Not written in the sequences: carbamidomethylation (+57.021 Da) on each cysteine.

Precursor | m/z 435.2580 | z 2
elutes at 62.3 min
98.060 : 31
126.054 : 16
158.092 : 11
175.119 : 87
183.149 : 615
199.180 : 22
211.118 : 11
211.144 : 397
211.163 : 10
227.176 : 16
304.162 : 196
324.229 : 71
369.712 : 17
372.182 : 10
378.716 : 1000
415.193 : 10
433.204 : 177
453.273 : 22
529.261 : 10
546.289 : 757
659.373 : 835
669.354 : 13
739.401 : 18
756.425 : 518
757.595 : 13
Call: LPLLEER
Certainty: 35%
Other candidates: IPILEER 30%; LPIIEER 30%
Measured neutral mass: 868.501 Da
Annotated peaks (first sequence): y_1-NH3 at 158.092, y_1 at 175.119, a_2 at 183.149, internal-LL-CO at 199.180, b_2 at 211.144, internal-LL at 227.176, y_2 at 304.162, b_3 at 324.229, y_6-H2O++ at 369.712, y_6++ at 378.716, y_3-H2O at 415.193, y_3 at 433.204, internal-PLLE at 453.273, y_4-NH3 at 529.261, y_4 at 546.289, y_5 at 659.373, y_6-NH3 at 739.401, y_6 at 756.425

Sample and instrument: Species listed for the study: Ramazzottius varieornatus and Hypsibius exemplaris. Conditions of this sample: material: storage cells; treatment: starved 48 h. Digestion protease: trypsin. The peptide ions were fragmented by HCD; the mass spectrometer was Orbitrap Exploris 480.